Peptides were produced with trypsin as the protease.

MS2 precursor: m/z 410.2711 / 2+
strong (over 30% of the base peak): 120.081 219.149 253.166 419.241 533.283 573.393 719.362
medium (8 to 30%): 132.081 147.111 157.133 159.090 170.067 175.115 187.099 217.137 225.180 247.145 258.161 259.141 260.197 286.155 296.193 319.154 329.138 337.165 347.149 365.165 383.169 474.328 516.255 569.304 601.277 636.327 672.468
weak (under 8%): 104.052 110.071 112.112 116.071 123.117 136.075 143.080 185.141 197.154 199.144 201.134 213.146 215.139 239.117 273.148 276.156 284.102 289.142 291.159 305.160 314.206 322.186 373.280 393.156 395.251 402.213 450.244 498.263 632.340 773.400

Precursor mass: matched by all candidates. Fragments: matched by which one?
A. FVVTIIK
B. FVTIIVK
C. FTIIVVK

FVVTIIK, option A.

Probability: 0.99
Annotation:
* 120.081 = imm F
* 147.111 = y1
* 219.149 = a2
* 247.145 = b2
* 260.197 = y2
* 314.206 = int(VTI)
* 373.280 = y3
* 474.328 = y4
* 573.393 = y5
* 672.468 = y6